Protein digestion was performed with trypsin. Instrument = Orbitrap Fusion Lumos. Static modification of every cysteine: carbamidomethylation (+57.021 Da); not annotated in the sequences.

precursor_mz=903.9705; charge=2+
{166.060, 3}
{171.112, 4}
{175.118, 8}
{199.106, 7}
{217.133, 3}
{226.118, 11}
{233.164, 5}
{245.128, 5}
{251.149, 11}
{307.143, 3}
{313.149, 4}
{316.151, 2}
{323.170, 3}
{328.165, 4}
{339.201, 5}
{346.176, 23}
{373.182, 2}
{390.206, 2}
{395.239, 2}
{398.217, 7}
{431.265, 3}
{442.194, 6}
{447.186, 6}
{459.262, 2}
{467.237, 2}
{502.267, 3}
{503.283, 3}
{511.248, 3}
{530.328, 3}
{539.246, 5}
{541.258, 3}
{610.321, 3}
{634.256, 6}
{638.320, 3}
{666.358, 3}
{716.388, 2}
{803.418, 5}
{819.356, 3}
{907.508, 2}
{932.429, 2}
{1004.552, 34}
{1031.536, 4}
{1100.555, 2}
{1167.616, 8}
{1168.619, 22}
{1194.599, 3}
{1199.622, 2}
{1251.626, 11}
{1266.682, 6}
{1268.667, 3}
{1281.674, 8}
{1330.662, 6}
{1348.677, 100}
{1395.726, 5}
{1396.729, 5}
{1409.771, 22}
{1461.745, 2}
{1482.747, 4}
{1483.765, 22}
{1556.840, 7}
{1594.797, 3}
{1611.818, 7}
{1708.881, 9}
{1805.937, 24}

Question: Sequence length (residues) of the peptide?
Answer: The peptide has 16 residues.

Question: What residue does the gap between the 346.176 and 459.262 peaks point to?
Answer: The two peaks differ by 113.086; this matches leucine or isoleucine (L/I), residue mass 113.084.

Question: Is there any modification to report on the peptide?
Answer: Nope.

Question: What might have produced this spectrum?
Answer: TPFIPGYEVSGEILER, confident

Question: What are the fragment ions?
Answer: 1348.677 y12 | 346.176 b3 | 1251.626 y11 | 175.118 y1 | 199.106 b2 | 1330.662 y12-H2O | 447.186 internal PGYE | 803.418 y7 | 1031.536 y9 | 171.112 a2 | 328.165 b3-H2O | 530.328 y4 | 1194.599 y10 | 431.265 a4 | 316.151 internal EVS | 1461.745 y13 | 459.262 b4 | 716.388 y6

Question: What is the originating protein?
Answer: Enoyl reductase (ER) domain-containing protein (g.21253, A0A1B6H1I6, Cuerna arida), residues 93 to 108.

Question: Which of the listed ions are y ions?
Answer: y1, y4, y6, y7, y9, y10, y11, y12 and y13.

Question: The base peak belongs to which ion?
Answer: The ion y12 accounts for m/z 1348.677: the last 12 residues (PGYEVSGEILER), charge 1+.